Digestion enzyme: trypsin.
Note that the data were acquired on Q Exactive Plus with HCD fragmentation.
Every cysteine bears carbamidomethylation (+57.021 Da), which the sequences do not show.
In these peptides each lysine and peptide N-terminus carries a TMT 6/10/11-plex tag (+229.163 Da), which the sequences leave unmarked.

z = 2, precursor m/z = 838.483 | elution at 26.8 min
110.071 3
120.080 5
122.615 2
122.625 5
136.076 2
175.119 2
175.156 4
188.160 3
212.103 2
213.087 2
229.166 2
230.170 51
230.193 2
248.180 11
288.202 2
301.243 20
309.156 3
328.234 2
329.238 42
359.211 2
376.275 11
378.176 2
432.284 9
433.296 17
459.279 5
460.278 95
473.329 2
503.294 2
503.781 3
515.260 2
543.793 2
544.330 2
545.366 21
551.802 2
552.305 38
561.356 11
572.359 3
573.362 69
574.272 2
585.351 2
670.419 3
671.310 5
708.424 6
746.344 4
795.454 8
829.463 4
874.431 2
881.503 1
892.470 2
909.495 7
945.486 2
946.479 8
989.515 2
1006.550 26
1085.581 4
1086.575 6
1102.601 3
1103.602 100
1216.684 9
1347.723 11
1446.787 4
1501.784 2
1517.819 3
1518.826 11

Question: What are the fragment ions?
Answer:
immonium F 120.080
internal PN 212.103
tag ion 230.170
a(1) 301.243
internal PPN 309.156
b(1) 329.238
y(1) 376.275
a(2) 432.284
y(2) 433.296
b(2) 460.278
y(7) 2+ 503.781
y(8)-NH3 2+ 543.793
y(3)-NH3 544.330
a(3) 545.366
y(8) 2+ 552.305
y(3) 561.356
b(3) 573.362
b(4) 670.419
internal PPNSFQ 671.310
y(4) 708.424
y(5) 795.454
b(6) 881.503
y(6)-NH3 892.470
y(6) 909.495
y(7)-NH3 989.515
y(7) 1006.550
y(8)-H2O 1085.581
y(8)-NH3 1086.575
y(8) 1103.602
y(9) 1216.684
y(10) 1347.723

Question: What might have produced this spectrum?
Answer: VMLPPNSFQGK, confident, 99%

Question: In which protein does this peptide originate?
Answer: 2,4-dienoyl-CoA reductase [(3E)-enoyl-CoA-producing], mitochondrial (DECR1, A0A8V0YG03), residues 78 to 88.

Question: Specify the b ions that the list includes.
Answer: b1, b2, b3, b4 and b6.